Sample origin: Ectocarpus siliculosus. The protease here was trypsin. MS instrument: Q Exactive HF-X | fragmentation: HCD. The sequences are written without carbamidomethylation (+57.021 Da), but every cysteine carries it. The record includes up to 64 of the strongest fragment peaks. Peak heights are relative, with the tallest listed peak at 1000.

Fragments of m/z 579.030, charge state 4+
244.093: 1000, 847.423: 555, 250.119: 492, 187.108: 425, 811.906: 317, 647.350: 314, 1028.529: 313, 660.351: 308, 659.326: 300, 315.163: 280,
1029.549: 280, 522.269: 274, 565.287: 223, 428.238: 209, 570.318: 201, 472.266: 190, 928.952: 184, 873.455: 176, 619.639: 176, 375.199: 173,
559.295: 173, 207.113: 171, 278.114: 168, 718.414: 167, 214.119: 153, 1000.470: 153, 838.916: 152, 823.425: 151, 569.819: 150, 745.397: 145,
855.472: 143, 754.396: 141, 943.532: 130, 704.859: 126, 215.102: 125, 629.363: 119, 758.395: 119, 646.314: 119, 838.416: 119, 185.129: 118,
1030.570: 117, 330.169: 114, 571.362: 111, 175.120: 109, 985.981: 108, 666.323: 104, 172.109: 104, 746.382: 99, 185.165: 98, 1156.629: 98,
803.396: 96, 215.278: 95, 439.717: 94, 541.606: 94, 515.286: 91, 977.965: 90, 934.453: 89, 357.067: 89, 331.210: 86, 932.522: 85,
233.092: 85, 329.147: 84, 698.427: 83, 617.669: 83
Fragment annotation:
375.199: y3 +NNK
522.269: y4 +F
659.326: y5 +H
330.169: y5^2+
758.395: y6 +V
1028.529: y10
1156.629: y11 +K
647.350: y12^2+ +H
704.859: y13^2+ +D
754.396: y14^2+ +V
811.906: y15^2+ +D
541.606: y15^3+
847.423: y16^2+ +A
565.287: y16^3+
928.952: y17^2+ +Y
619.639: y17^3+
985.981: y18^2+ +N
244.093: b3 +AGD
745.397: y14-H2O^2+
803.396: y15-NH3^2+
838.416: y16-H2O^2+
838.916: y16-NH3^2+
187.108: internal-DV-CO
214.119: internal-VN
215.102: internal-DV
250.119: internal-NY-CO
278.114: internal-NY
329.147: internal-DVN
Putative IDs:
1. AGDVNYADVDHKGGGVVHFNNK - high, 99%
Modified residues: none
Matched intensity: 57%
Backbone bonds with an ion: 14 of 21
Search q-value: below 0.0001
Taxon: Ectocarpus siliculosus
Precursor neutral mass: 2312.091 Da